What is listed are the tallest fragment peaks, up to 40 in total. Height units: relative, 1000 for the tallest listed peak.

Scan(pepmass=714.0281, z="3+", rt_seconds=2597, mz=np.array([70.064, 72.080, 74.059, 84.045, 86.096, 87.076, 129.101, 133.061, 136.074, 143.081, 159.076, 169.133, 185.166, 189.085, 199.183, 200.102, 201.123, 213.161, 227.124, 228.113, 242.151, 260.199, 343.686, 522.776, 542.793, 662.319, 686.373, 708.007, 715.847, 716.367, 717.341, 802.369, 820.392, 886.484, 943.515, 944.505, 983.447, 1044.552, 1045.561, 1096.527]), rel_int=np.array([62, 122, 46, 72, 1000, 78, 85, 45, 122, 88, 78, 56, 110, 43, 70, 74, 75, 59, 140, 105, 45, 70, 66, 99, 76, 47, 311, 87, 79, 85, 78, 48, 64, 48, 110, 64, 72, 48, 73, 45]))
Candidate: AAGYTNIEYLTGSLPEAELK [about even]; else AAGYTNIEYLTGSIPEAELK [about even]
Ions assigned (best match):
- y1^2+, 74.059
- y2, 260.199
- y6, 686.373
- y6^2+, 343.686
- y8, 886.484
- y9, 943.515
- y10, 1044.552
- y10^2+, 522.776
- b2, 143.081
- b3, 200.102
- b8, 820.392
- b9, 983.447
- b10, 1096.527
- y1-18, 129.101
- y13-18^2+, 716.367
- b8-18, 802.369
- internal-TG, 159.076
- internal-SL, 201.123
- imm. P, 70.064
- imm. E-18, 84.045
- imm. L/I, 86.096
- imm. Y, 136.074

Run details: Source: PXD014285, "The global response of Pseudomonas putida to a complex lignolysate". The sample is from Pseudomonas putida KT2440. Pseudomonas putida KT2440 was grown on a lignin-derived liquor from sorghum biomass (BCD liquor) and on a model aromatic compound to compare global protein responses. Proteomics of cell pellets was compared across culture conditions and growth times. Experimental condition: strain: KT2440; material: cell pellet; time: 10 hours. Protein digestion was performed with trypsin. Measurements were performed with 6550 iFunnel Q-TOF LC/MS as the instrument.